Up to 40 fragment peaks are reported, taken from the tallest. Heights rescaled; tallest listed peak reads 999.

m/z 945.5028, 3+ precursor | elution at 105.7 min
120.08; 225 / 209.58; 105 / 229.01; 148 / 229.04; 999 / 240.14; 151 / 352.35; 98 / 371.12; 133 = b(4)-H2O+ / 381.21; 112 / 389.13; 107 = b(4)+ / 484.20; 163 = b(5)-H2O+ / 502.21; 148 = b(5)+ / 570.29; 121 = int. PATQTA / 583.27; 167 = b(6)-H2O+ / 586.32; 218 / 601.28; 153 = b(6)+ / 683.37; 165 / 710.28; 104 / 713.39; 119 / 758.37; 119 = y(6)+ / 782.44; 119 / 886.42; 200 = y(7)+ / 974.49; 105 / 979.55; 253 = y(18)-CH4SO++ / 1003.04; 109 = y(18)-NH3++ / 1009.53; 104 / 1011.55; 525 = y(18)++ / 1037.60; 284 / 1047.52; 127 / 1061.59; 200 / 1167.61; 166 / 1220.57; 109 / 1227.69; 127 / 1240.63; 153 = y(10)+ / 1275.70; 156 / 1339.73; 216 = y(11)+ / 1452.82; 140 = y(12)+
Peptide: EDGSIVIVPATQTAIVQLLQGEHM[+15.9949]LR
Reliability: 90%
Modifications: oxidation on M24; Mass error: -5.0 ppm; Matched intensity: 41%; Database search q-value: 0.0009; Protein: WD repeat-containing protein 7 (WDR7, Q9Y4E6); Position in protein: 426-451; Species: Homo sapiens; Observed mass: 2833.487 Da; Order taken from the database: E1-S4, I7-V8, P9-A14, Q17-L19, G21-R26

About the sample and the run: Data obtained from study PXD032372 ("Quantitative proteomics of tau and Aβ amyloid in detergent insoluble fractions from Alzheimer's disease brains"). The sample material stems from Homo sapiens. Experimental condition: material: frontal cortex; clinical group: Alzheimer's disease. Digest: trypsin. Spectra were recorded on Orbitrap Eclipse using HCD fragmentation.